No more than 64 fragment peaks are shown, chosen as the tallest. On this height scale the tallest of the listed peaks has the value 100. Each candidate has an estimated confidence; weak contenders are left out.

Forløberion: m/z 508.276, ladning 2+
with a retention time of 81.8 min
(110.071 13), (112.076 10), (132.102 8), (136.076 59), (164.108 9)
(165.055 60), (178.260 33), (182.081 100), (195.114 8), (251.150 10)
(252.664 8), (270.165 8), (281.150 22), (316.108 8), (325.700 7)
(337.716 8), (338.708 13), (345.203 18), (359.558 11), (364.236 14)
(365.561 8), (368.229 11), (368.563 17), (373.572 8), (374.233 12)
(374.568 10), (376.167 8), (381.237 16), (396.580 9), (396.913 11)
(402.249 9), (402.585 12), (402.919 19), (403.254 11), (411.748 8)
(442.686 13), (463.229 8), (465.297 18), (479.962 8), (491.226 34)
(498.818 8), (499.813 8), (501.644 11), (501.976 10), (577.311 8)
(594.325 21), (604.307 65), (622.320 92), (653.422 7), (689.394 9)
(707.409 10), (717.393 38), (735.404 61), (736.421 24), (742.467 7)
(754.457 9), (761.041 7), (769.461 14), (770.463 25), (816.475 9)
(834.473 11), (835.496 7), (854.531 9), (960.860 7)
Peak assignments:
182.08: y1 +Y
281.15: y2 +V
622.32: b5
735.40: b6 +I
834.47: b7 +V
491.23: b4-H2O
604.31: b5-H2O
717.39: b6-H2O
594.33: a5
707.41: a6
251.15: internal LH
364.24: internal LHL
110.07: H immonium
136.08: Y immonium
Rank 1: EELHLIVY [90%]
Elemental formula: C48H74N10O14
Intensity explained: 48%
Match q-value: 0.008
Observed mass: 1014.537 Da

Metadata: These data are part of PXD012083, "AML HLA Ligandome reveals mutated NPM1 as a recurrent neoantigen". The sample was taken from Homo sapiens. The study profiles HLA class I and class II (HLA-DR) ligandomes of primary acute myeloid leukemia tumor samples and two AML cell lines to look for endogenous neoantigens from recurrent shared mutations such as NPM1. Thirteen patient PBMC samples were each measured three times with complementary acquisition methods on an Orbitrap Elite, and the cell lines were measured on a Fusion Lumos. Sample details: clinical group: acute myeloid leukemia; extract: HLA-bound peptides (immunoprecipitation). The peptides were analyzed without enzymatic digestion. The data were collected using HCD fragmentation.